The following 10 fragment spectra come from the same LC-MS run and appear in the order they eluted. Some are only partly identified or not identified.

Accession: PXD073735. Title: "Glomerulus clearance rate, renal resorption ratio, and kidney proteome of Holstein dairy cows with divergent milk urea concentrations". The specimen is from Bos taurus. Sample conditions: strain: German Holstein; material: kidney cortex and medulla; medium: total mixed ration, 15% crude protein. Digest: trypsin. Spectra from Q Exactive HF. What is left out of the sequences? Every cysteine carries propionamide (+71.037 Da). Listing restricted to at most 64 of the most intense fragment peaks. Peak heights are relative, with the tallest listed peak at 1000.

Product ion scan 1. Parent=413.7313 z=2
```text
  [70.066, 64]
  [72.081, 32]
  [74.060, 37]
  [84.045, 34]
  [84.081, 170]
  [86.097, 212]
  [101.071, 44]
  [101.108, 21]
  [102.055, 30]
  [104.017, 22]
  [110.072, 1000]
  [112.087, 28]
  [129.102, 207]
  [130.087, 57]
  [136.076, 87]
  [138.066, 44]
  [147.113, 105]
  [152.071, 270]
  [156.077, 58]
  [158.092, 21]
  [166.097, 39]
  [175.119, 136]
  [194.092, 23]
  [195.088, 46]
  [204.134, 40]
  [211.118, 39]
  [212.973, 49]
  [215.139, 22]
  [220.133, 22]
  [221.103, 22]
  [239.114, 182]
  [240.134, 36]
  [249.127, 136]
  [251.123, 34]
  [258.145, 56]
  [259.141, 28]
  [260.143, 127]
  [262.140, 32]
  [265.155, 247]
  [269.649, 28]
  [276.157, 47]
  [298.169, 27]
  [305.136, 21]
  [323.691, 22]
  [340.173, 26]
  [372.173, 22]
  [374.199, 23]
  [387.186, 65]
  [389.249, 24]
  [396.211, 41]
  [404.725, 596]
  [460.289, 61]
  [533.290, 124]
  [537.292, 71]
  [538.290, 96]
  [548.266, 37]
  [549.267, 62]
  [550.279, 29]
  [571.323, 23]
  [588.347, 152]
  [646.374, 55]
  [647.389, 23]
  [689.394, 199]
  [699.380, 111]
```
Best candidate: HTQALTR
Probability: 0.99
Mods: none; Calculated mass: 825.4457 Da; Taxon: Bos taurus
Annotated peaks:
immonium H 110.07
precursor-H2O^2+ 404.73
immonium L/I 86.10
y(6) 689.39
b(2) 239.11
y(5) 588.35
y(1) 175.12
y(4) 460.29
immonium Q 101.07
a(2) 211.12
immonium T 74.06
immonium Q-NH3 84.05
immonium R-NH3 112.09
y(2)-NH3 259.14
y(3) 389.25
y(5)-NH3 571.32
LT internal 215.14
b(2)-H2O 221.10
y(1)-NH3 158.09

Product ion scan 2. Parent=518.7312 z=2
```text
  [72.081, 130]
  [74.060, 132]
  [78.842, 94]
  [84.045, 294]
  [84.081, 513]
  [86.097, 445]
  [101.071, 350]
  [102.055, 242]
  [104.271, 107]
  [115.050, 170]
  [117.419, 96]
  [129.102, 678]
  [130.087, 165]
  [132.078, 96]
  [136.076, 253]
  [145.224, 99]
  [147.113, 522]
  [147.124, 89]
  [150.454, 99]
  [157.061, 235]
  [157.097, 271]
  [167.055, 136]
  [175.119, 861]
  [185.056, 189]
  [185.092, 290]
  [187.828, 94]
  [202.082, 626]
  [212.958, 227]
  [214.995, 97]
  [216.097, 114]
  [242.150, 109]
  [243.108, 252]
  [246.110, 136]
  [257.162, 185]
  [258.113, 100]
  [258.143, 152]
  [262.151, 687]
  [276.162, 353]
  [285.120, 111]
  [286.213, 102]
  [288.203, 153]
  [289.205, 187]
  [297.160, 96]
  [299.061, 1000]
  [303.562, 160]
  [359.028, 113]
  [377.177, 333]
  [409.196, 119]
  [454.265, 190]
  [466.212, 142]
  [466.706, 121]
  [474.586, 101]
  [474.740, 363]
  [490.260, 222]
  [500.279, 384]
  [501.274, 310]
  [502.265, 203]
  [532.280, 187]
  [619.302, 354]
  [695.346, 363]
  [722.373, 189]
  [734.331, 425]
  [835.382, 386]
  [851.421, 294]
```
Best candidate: SNTDELDSR
Probability: 0.99
Mods: none; Calculated mass: 1035.4469 Da; Taxon: Bos taurus
Annotated peaks:
y(1) 175.12
y(2) 262.15
b(2) 202.08
immonium L/I 86.10
y(6) 734.33
y(7) 835.38
y(5) 619.30
y(3) 377.18
immonium E-H2O 84.05
immonium E 102.06
y(4) 490.26
b(2)-NH3 185.06
y(8)-H2O^2+ 466.21
immonium T 74.06
b(3)-H2O 285.12

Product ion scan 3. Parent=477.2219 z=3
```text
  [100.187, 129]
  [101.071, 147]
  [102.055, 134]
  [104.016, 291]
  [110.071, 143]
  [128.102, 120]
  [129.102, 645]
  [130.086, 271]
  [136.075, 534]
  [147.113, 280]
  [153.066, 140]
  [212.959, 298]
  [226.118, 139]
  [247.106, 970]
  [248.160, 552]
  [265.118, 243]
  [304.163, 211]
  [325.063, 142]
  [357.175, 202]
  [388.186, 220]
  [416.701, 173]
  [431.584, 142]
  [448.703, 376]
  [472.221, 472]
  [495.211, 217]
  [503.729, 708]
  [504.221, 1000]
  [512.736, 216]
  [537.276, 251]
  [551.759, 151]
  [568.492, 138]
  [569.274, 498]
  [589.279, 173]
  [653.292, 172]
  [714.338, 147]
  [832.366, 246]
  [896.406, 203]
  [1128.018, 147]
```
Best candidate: EYLQDKM[Oxidation]EETK
Probability: 0.99
Mods: oxidation on M7; Calculated mass: 1428.6443 Da; Taxon: Bos taurus
Annotated peaks:
y(8)-NH3^2+ 504.22
y(8)-H2O^2+ 503.73
y(1)-H2O 129.10
y(2) 248.16
immonium Y 136.08
y(9)^2+ 569.27
y(7)^2+ 448.70
y(1) 147.11
y(1)-NH3 130.09
y(9)-CH4SO^2+ 537.28
a(2) 265.12
b(3)-H2O 388.19
y(8)^2+ 512.74
y(7) 896.41
LQD internal 357.18
y(5)-CH4SO 589.28
y(5) 653.29
immonium Q 101.07
a(1) 102.06

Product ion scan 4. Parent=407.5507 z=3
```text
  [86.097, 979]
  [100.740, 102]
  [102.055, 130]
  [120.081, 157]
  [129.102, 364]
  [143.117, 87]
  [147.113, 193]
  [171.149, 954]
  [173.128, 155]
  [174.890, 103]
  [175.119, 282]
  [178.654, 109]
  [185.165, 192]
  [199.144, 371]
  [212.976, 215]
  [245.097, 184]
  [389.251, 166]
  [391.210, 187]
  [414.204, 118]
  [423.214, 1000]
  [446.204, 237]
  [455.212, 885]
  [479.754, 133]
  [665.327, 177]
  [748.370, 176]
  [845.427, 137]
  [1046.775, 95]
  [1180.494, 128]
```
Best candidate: VVLPM[Oxidation]EM[Oxidation]TIR
Probability: 0.99
Mods: oxidation on M5 and oxidation on M7; Calculated mass: 1219.6305 Da
Annotated peaks:
y(7)-CH4SO^2+ 423.21
immonium L/I 86.10
a(2) 171.15
y(7)^2+ 455.21
b(2) 199.14
y(1) 175.12
y(7)-H2O^2+ 446.20
PM[Oxidation] internal 245.10
y(5) 665.33
y(6)-CH4SO 748.37
y(3) 389.25
immonium E 102.06

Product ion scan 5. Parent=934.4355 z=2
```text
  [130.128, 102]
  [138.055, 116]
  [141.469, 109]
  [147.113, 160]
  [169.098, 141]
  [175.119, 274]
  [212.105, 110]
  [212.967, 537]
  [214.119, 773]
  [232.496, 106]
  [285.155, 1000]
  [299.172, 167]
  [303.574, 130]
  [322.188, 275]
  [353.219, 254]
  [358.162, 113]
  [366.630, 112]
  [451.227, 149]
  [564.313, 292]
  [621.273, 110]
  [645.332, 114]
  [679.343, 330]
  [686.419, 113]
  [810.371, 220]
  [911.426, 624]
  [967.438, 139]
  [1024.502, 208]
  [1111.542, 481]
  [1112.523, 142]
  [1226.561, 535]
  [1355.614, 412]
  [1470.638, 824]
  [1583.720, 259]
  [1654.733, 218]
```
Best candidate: VNALDEDSLTMDLEFR
Probability: 0.90
Mods: none; Calculated mass: 1866.8669 Da; Taxon: Bos taurus
Annotated peaks:
b(3) 285.16
y(12) 1470.64
b(2) 214.12
y(7) 911.43
y(10) 1226.56
y(9) 1111.54
y(11) 1355.61
y(5) 679.34
y(4) 564.31
y(2) 322.19
y(1) 175.12
y(13) 1583.72
y(6) 810.37
y(14) 1654.73
y(8) 1024.50
NAL internal 299.17
y(3) 451.23
LDE internal 358.16

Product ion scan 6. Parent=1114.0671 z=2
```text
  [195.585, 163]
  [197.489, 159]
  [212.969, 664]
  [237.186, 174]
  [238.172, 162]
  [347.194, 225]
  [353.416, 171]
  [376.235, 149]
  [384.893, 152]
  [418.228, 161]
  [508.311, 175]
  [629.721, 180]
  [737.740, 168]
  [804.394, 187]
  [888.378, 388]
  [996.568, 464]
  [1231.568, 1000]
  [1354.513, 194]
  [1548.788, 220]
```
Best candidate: VWSRDEDITEPPSILAAAEK
Probability: 0.60
Annotated peaks:
b(10) 1231.57
y(10) 996.57
b(7) 888.38
y(3) 347.19
b(14)-H2O^2+ 804.39
PPSIL internal 508.31
y(4) 418.23

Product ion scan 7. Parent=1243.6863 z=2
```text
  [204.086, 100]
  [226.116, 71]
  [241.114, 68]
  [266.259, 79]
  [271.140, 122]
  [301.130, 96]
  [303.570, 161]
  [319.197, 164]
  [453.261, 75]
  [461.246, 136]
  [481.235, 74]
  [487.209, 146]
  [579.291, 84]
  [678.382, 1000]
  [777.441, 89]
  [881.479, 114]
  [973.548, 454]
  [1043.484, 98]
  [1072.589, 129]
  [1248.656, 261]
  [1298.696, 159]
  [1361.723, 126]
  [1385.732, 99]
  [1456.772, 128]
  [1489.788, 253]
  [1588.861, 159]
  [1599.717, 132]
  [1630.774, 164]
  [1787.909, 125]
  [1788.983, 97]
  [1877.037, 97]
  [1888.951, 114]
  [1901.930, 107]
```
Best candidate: GNVINISSLVGAIGQSQAVPYVATK
Probability: 0.90
Mods: none; Calculated mass: 2485.3540 Da; Taxon: Bos taurus
Annotated peaks:
y(6) 678.38
y(12) 1248.66
y(15) 1489.79
y(3) 319.20
y(16) 1588.86
b(3) 271.14
b(9)-NH3 881.48
y(18) 1788.98
y(7) 777.44
b(5)-NH3 481.24

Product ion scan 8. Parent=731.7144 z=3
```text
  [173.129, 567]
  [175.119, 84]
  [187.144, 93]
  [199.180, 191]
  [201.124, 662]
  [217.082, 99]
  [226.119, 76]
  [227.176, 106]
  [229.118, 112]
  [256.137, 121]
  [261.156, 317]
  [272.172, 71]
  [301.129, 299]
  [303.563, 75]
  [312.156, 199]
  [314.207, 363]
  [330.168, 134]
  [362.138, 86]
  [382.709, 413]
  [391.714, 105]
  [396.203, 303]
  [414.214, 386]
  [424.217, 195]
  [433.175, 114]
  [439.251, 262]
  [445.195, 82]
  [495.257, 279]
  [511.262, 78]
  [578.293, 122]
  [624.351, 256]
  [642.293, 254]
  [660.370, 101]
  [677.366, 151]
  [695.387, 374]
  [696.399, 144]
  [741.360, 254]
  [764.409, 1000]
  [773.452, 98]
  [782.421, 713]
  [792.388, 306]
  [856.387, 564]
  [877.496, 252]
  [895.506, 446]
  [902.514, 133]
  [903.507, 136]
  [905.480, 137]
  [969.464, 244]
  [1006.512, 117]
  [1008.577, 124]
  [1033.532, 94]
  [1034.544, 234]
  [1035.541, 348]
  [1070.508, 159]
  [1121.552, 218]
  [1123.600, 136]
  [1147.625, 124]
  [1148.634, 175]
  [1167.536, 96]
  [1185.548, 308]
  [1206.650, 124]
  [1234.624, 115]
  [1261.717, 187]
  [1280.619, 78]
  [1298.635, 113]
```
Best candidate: HYLPLASILDTLDVM[Oxidation]AYNK
Probability: 0.99
Mods: oxidation on M15; Calculated mass: 2192.1187 Da; Taxon: Bos taurus
Annotated peaks:
b(7)-H2O 764.41
b(7) 782.42
SI internal 201.12
SI-CO internal 173.13
y(7) 856.39
b(8) 895.51
b(7)-H2O^2+ 382.71
b(3) 414.21
b(6) 695.39
SIL internal 314.21
y(2) 261.16
y(10) 1185.55
y(7)-CH4SO 792.39
b(3)-H2O 396.20
b(2) 301.13
y(4) 495.26
b(8)-H2O^2+ 439.25
b(5) 624.35
y(5) 642.29
y(6) 741.36
b(8)-H2O 877.50
y(8) 969.46
y(10)-CH4SO 1121.55
LDT-H2O internal 312.16
y(3) 424.22
IL-CO internal 199.18
y(9) 1070.51
y(6)-CH4SO 677.37
LDT internal 330.17
b(9) 1008.58
b(11)-H2O 1206.65
y(5)-CH4SO 578.29
b(4)^2+ 256.14
y(11)-CH4SO 1234.62
DVM[Oxidation]A internal 433.18
y(11) 1298.64
LD internal 229.12
IL internal 227.18
b(7)^2+ 391.71
b(12)-H2O^2+ 660.37
DT internal 217.08
y(10)-H2O 1167.54
DVM[Oxidation] internal 362.14
DTLD internal 445.20
y(11)-H2O 1280.62
b(4) 511.26

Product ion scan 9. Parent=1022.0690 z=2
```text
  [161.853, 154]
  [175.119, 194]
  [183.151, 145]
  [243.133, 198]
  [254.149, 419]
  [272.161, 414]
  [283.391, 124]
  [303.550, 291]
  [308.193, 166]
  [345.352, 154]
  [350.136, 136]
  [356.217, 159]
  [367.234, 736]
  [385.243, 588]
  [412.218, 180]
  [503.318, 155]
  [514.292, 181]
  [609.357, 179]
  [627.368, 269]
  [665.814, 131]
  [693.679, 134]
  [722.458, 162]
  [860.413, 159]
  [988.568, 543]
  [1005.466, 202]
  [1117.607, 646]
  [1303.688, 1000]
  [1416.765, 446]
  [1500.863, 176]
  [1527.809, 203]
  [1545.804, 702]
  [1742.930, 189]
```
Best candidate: GLTLIELWEGLTVDDIKK
Probability: 0.90
Mods: none; Calculated mass: 2042.1300 Da; Taxon: Bos taurus
Annotated peaks:
y(11) 1303.69
b(4)-H2O 367.23
y(13) 1545.80
y(10) 1117.61
b(4) 385.24
y(9) 988.57
y(12) 1416.77
b(3)-H2O 254.15
b(3) 272.16
b(6) 627.37
y(13)-H2O 1527.81
IE internal 243.13
b(6)-H2O 609.36
LIE internal 356.22
y(4) 503.32

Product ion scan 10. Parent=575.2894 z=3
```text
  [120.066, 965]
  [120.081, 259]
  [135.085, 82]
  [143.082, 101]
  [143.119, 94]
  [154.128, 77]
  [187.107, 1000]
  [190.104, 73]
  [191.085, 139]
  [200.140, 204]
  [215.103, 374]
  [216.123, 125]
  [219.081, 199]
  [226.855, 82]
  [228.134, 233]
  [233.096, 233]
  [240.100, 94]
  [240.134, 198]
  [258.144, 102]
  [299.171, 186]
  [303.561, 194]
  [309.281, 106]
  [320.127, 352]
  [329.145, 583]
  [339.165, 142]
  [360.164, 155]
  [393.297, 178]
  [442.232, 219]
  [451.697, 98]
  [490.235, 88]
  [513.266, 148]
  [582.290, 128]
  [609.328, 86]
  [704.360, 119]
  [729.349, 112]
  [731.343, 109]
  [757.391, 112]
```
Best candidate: DVNLASFIEQVAVSMT
Probability: 0.90
Mods: none; Calculated mass: 1722.8498 Da; Taxon: Bos taurus
Annotated peaks:
a(2) 187.11
y(1) 120.07
b(3) 329.15
b(2) 215.10
y(3)-H2O 320.13
immonium F 120.08
y(2)-H2O 233.10
NL internal 228.13
b(4) 442.23
NL-CO internal 200.14
SM internal 219.08
AVS-H2O internal 240.13
NLA internal 299.17
b(5) 513.27
SM-CO internal 191.09
b(6)-H2O 582.29
b(7)-H2O 729.35
AVS internal 258.14
y(5)-H2O 490.24